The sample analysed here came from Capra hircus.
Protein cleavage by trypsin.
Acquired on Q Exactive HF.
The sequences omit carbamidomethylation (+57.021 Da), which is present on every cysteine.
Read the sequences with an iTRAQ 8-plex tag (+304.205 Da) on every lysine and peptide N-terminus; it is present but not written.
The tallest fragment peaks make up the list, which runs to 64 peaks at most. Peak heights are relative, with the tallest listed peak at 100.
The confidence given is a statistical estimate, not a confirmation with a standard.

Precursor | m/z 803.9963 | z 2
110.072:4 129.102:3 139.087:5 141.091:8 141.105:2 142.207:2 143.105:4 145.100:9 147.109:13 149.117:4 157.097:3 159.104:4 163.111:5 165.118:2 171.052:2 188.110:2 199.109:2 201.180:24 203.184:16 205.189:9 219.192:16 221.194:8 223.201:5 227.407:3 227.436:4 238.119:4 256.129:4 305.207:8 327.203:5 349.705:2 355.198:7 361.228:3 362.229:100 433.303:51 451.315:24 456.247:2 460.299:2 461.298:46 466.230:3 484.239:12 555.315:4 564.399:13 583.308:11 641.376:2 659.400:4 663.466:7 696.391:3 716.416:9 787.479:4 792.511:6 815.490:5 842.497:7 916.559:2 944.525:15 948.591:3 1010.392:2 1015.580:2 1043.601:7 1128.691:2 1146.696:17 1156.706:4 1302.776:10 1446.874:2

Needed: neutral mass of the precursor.
1605.978 Da, found by subtracting 1.00728 from the m/z and multiplying the difference by 2.

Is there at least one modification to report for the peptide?
No modifications to list.

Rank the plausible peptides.
GVPTGVEVLK - 99%

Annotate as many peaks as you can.
* 129.102 = GV-CO internal
* 157.097 = GV internal
* 238.119 = PTG-H2O internal
* 256.129 = PTG internal
* 362.229 = b1
* 433.303 = a2
* 451.315 = y1
* 461.298 = b2
* 484.239 = PTGVE internal
* 564.399 = y2
* 583.308 = PTGVEV internal
* 641.376 = b4-H2O
* 659.400 = b4
* 663.466 = y3
* 716.416 = b5
* 792.511 = y4
* 815.490 = b6
* 944.525 = b7
* 948.591 = y6
* 1043.601 = b8
* 1128.691 = y8-H2O
* 1146.696 = y8
* 1156.706 = b9

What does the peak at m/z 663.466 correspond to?
What appears at m/z 663.466 is y3, namely the last 3 residues (VLK), charge 1+.

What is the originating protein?
Sulfotransferase (LOC102183750, A0A452F929), residues 88 to 97.